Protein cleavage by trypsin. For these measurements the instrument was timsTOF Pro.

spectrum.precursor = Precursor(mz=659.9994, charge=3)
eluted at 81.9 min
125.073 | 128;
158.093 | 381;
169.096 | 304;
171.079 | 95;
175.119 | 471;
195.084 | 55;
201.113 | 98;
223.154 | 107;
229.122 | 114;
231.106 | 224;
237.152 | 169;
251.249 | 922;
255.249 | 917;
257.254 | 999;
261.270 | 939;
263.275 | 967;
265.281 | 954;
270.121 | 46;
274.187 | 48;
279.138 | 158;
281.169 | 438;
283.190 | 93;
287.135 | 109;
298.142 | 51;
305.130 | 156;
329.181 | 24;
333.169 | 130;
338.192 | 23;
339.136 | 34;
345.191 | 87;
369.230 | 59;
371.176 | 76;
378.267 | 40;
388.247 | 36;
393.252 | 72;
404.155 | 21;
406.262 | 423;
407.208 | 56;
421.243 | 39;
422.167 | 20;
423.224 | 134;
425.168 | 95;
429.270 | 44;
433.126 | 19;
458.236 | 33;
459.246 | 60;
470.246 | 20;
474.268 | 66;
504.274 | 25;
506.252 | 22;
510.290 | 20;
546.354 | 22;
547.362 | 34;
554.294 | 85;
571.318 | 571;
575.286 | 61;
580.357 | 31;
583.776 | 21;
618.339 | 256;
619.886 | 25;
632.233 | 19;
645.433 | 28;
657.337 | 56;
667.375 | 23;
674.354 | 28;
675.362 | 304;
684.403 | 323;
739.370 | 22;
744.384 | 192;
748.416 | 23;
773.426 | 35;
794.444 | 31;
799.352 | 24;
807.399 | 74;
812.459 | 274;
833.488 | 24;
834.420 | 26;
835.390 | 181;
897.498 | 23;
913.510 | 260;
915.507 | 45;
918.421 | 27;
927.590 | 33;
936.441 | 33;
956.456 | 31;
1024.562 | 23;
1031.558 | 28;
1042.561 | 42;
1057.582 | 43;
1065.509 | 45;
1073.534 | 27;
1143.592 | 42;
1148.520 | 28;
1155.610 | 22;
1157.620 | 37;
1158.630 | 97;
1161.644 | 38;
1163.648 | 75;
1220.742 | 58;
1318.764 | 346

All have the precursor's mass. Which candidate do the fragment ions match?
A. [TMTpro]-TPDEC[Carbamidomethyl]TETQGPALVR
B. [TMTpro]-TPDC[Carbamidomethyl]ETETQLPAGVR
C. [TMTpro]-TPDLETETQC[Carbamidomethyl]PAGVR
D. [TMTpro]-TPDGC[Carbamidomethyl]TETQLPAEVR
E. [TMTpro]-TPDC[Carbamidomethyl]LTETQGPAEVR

Option D, [TMTpro]-TPDGC[Carbamidomethyl]TETQLPAEVR.

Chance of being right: 99%
Identified fragments: 571.318: y5, 175.119: y1, 406.262: b1, 158.093: y1-NH3, 684.403: y6, 675.362: b4, 812.459: y7, 913.510: y8, 618.339: b3, 835.390: b5, 229.122: y4-NH3++, 554.294: y5-NH3, 807.399: a5, 474.268: y4, 298.142: internal-PAE, 274.187: y2, 1143.592: y10, 1042.561: y9, 378.267: a1, 936.441: b6, 794.444: y7-H2O, 1148.520: b8-H2O, 918.421: b6-H2O, 667.375: y6-NH3